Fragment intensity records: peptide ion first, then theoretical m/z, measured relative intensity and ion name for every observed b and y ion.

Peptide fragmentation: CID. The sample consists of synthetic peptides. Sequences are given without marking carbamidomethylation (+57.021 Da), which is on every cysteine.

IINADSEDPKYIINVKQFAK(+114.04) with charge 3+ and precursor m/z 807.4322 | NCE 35
1097.56|999 y18 2+
781.96|909 y12 2+
948.53|450 y7
947.51|410 y15 2+
743.36|360 b7
1005.02|320 y16 2+
735.41|290 y5
1040.54|200 y17 2+
858.38|190 b8
1080.57|160 b19 2+
1061.61|140 y8
843.44|130 b15 2+
903.99|130 y14 2+
736.89|120 b13 2+
261.16|110 y1
834.48|110 y6
623.80|90 b11 2+
527.28|80 b5
1045.05|80 b18 2+
1359.68|80 b12
332.19|70 y2
341.22|70 b3
839.47|70 y13 2+
1562.91|70 y12
680.34|60 b12 2+
1154.10|60 y19 2+
1246.59|60 b11
412.26|40 b4
479.26|40 y3
531.31|40 y8 2+
614.31|40 b6
669.38|40 y10 2+
1472.76|40 b13
1685.87|40 b15
474.77|30 y7 2+
607.32|30 y4
971.52|30 b17 2+
1083.53|30 b10
1174.69|30 y9
793.91|20 b14 2+
907.49|20 b16 2+
1337.76|10 y10

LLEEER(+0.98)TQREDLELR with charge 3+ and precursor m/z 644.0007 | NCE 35
852.41|999 y13 2+
787.89|210 y12 2+
580.31|120 y9 2+
578.80|90 b9 2+
530.33|80 y4
614.30|80 b5
723.37|80 y11 2+
908.96|80 y14 2+
227.18|70 b2
774.40|70 y6
658.85|60 y10 2+
821.90|60 b13 2+
288.20|50 y2
386.20|50 b6 2+
485.26|50 b4
356.22|40 b3
417.25|40 y3
500.75|40 b8 2+
700.84|40 b11 2+
757.38|40 b12 2+
387.70|20 y6 2+
872.44|20 b7
878.44|20 b14 2+
436.72|10 b7 2+
771.39|10 b6
930.50|10 y7

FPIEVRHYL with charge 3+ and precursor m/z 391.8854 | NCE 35
513.79|999 y8 2+
344.20|260 y5 2+
465.26|230 y7 2+
440.25|80 b7 2+
487.26|60 b4
521.78|60 b8 2+
245.13|40 b2
295.17|30 y2
408.72|30 y6 2+
132.10|10 y1
816.44|10 y6

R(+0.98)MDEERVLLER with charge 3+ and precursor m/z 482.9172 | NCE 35
579.81|999 y9 2+
457.77|470 y7 2+
417.25|370 y3
645.33|250 y10 2+
522.30|240 y8 2+
530.33|200 y4
393.25|110 y6 2+
515.75|80 b8 2+
304.16|60 y2
629.40|60 y5
533.20|50 b4
636.82|50 b10 2+
175.12|40 y1
459.21|40 b7 2+
265.67|30 y4 2+
404.16|30 b3
289.13|20 b2
315.20|10 y5 2+
409.68|10 b6 2+

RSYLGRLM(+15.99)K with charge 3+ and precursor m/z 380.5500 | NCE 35
497.27|999 b8 2+
407.23|599 y3
367.22|400 y6 2+
423.75|300 b7 2+
620.35|100 y5

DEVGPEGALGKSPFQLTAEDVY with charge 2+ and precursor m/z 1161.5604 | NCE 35
1071.02|999 b21 2+
1021.49|490 b20 2+
1140.55|340 b12
1454.72|280 y13
1625.82|260 b16
1053.52|240 b11
899.45|230 b18 2+
868.40|210 b9
989.99|200 y19 2+
1512.73|190 b15
963.98|180 b19 2+
1726.86|160 b17
1269.60|150 y11
1384.67|150 b14
863.94|120 b17 2+
1182.57|120 y10
1797.90|100 b18
961.48|90 y18 2+
1039.53|90 y20 2+
697.30|80 y6
755.32|80 b8
1567.80|80 y14
810.39|70 y7
813.41|70 b16 2+
925.43|70 b10
1397.69|70 y12
525.22|60 y4
938.45|60 y8
1104.05|60 y21 2+
756.87|40 b15 2+
1695.86|40 y16
498.22|30 b5
692.84|30 b14 2+
527.26|20 b11 2+
596.26|20 y5
627.26|20 b6
684.28|20 b7
912.95|20 y17 2+
1237.61|20 b13
1638.84|20 y15
1926.94|20 b19
727.86|10 y13 2+
784.40|10 y14 2+
1085.52|10 y9

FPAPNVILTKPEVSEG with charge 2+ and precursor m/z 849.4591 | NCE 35
745.37|999 y7
617.28|390 y6
959.50|330 y9
1072.59|330 y10
1382.75|330 y13
739.41|310 b7
1081.64|290 b10
811.94|170 b15 2+
727.40|140 y14 2+
775.92|130 y15 2+
626.33|120 b6
691.88|120 y13 2+
953.55|100 b9
1453.79|90 y14
316.17|70 b3
1307.74|70 b12
654.37|60 b12 2+
747.42|60 b14 2+
1171.66|60 y11
1406.80|50 b13
852.50|40 b8
413.22|30 b4
520.22|30 y5
541.32|30 b10 2+
1285.70|30 y12
245.13|20 b2
292.11|20 y3
391.18|20 y4
480.26|20 y9 2+
527.26|20 b5
1178.69|20 b11
589.85|10 b11 2+
643.35|10 y12 2+

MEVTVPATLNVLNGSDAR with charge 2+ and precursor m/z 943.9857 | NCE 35
1327.70|999 y13
560.27|140 b5
619.28|60 y6
664.35|60 y13 2+
732.36|60 y7
360.16|50 b3
1058.56|50 y10
461.21|40 b4
1159.61|40 y11
505.24|30 y5
1426.76|30 y14
1527.81|30 y15
764.41|20 y15 2+
813.94|20 y16 2+
831.43|20 y8
1155.61|20 b11
1230.64|20 y12
361.18|10 y3
713.89|10 y14 2+
1382.73|10 b13